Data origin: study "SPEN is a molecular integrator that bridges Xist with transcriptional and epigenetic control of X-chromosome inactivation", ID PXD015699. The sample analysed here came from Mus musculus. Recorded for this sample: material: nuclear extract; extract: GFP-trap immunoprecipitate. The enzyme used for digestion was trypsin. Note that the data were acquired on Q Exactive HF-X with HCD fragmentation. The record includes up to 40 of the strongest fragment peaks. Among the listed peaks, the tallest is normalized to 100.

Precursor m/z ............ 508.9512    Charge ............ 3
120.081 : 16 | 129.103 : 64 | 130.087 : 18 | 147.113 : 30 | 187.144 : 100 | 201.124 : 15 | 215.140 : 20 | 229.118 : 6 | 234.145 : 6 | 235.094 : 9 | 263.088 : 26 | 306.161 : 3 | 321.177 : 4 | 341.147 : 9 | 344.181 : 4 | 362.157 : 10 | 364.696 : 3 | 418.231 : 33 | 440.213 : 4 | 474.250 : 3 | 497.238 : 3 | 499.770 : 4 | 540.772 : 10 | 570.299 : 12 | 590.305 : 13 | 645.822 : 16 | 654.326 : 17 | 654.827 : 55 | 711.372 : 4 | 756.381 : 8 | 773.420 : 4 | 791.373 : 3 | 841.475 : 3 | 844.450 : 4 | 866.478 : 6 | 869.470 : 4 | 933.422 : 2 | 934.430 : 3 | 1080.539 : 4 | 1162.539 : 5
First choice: LKPNEVANIQPSSK - 99%
Molecular formula: C66H113N19O22 | Calculated mass: 1523.8308 Da | Mass error: +0.7 ppm | Share of listed intensity explained: 32% | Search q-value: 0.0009 | Source protein: PAX-interacting protein 1 (Paxip1, Q6NZQ4) | Observed mass: 1523.832 Da | Order not shown by the fragments: L1-V6, I9-Q10
Peak labels:
120.081 : 16 ? | 129.103 : 64 y1-H2O | 130.087 : 18 y1-NH3 | 147.113 : 30 y1 | 187.144 : 100 ? | 201.124 : 15 ? | 215.140 : 20 ? | 229.118 : 6 ? | 234.145 : 6 y2 | 235.094 : 9 ? | 263.088 : 26 ? | 306.161 : 3 ? | 321.177 : 4 y3 | 341.147 : 9 internal-PNE | 344.181 : 4 ? | 362.157 : 10 ? | 364.696 : 3 ? | 418.231 : 33 y4 | 440.213 : 4 internal-PNEV | 474.250 : 3 ? | 497.238 : 3 ? | 499.770 : 4 ? | 540.772 : 10 ? | 570.299 : 12 ? | 590.305 : 13 ? | 645.822 : 16 ? | 654.326 : 17 ? | 654.827 : 55 ? | 711.372 : 4 ? | 756.381 : 8 ? | 773.420 : 4 y7 | 791.373 : 3 ? | 841.475 : 3 ? | 844.450 : 4 y8 | 866.478 : 6 b8 | 869.470 : 4 ? | 933.422 : 2 ? | 934.430 : 3 ? | 1080.539 : 4 ? | 1162.539 : 5 ?